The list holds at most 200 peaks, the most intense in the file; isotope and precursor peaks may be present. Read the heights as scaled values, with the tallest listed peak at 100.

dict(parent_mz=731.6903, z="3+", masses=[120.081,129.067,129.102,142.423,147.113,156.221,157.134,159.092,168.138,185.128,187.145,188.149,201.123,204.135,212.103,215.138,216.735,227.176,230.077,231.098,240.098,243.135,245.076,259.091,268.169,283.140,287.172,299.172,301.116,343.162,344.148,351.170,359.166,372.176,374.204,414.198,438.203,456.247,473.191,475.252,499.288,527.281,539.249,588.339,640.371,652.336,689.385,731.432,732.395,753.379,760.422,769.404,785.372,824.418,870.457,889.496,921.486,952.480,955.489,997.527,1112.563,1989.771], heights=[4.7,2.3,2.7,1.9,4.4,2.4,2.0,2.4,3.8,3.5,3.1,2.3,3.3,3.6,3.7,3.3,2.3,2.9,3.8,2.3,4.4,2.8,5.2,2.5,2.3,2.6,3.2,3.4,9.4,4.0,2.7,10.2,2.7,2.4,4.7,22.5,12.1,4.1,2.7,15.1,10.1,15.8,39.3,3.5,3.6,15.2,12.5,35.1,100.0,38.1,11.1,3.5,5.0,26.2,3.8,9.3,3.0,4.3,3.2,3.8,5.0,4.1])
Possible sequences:
- IANDIIEEVDEQATITSM(ox)GK [confident, 99%]
PTMs: oxidation on M18
Formula: C91H153N23O37S
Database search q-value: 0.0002
Order not shown by the fragments: I1-A2, E8-V9
Labelled peaks: 129.102 (y(1)-H2O+), 147.113 (y(1)+), 157.134 (a(2)+), 185.128 (b(2)+), 187.145 (TI-CO internal), 204.135 (y(2)+), 215.138 (TI internal), 227.176 (II internal), 230.077 (ND internal), 231.098 (EE-CO internal), 243.135 (IE internal), 245.076 (DE internal), 259.091 (EE internal), 287.172 (y(3)-CH4SO+), 299.172 (b(3)+), 301.116 (AND internal), 343.162 (NDI internal), 344.148 (EVD internal), 351.170 (y(3)+), 372.176 (IEE internal), 374.204 (y(4)-CH4SO+), 414.198 (b(4)+), 438.203 (y(4)+), 456.247 (NDII internal), 473.191 (EEVD internal), 475.252 (y(5)-CH4SO+), 499.288 (a(5)+), 527.281 (b(5)+), 539.249 (y(5)+), 588.339 (y(6)-CH4SO+), 640.371 (b(6)+), 652.336 (y(6)+), 689.385 (y(7)-CH4SO+), 753.379 (y(7)+), 760.422 (y(8)-CH4SO+), 769.404 (b(7)+), 824.418 (y(8)+), 952.480 (y(9)+), 997.527 (b(9)+), 1112.563 (b(10)+)

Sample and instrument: Species listed for the study: Spodoptera frugiperda and Trichoplusia ni. The sample: strain: High Five; material: cells; extract: tryptic peptides, high pH reversed-phase prefractionated; method: MaxQuant Andromeda peak list, HCD FTMS. Enzyme: trypsin. Multiply charged fragments may be listed at their singly charged m/z, since the data were charge-deconvoluted.